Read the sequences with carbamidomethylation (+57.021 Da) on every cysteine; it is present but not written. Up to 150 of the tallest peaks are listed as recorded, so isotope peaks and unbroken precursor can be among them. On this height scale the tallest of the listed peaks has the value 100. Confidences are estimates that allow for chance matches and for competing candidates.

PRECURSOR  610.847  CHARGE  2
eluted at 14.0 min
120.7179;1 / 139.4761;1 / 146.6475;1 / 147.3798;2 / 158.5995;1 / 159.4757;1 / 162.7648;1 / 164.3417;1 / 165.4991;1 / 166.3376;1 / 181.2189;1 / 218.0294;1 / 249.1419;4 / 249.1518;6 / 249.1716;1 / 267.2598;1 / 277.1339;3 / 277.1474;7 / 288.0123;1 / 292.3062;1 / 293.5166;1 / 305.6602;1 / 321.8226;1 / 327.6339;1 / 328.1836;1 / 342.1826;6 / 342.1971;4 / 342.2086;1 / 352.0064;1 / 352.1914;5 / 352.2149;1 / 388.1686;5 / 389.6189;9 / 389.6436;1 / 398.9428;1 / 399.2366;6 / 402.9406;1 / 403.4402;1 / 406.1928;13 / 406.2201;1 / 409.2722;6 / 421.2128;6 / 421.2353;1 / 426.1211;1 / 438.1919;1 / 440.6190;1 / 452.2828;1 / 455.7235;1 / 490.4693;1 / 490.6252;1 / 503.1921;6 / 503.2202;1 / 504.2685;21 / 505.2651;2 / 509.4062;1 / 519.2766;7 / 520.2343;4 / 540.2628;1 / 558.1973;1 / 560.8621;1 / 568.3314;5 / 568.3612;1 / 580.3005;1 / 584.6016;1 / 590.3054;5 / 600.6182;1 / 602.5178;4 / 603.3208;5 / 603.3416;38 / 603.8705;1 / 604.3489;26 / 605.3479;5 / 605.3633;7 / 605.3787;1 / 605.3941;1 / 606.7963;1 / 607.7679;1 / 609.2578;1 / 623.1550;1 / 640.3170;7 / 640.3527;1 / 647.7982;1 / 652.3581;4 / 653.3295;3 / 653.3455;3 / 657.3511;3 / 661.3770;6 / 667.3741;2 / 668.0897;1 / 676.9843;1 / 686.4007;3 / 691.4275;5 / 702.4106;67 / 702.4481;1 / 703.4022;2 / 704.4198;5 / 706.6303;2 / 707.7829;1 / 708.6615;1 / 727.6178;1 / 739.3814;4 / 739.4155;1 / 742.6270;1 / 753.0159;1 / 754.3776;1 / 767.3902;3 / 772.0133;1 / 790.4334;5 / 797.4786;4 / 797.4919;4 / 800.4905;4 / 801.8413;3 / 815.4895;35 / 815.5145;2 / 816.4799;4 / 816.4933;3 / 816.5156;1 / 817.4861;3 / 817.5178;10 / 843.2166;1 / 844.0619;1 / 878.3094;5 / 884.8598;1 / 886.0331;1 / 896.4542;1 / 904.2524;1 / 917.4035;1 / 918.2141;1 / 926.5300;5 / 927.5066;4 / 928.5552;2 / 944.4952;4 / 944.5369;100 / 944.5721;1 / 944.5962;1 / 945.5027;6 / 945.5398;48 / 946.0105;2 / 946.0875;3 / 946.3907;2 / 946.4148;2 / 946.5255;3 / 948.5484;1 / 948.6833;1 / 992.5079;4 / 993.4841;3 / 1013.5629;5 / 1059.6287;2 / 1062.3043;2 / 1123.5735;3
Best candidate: YIELVVSELR
Match probability: 99%
Share of listed intensity explained: 53%; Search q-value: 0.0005; Protein: EF-hand calcium-binding domain-containing protein 5 (Efcab5, A0JP43)
Explained peaks: 504.2685 [y4], 603.3416 [y5], 702.4106 [y6], 815.4895 [y7], 944.5369 [y8], 406.1928 [b3], 519.2766 [b4], 399.2366 [y3-H2O], 797.4786 [y7-H2O], 926.5300 [y8-H2O], 927.5066 [y8-NH3], 342.1971 [internal-ELV], 604.3489 [y5+i], 605.3479 [y5+2i], 816.4933 [y7+i]

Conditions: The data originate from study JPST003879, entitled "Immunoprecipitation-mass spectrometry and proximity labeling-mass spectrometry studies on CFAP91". Sampled organism(s): Mus musculus. Experimental condition: method: nanoLC-MS/MS, timsTOF Pro. Protein digestion was performed with trypsin.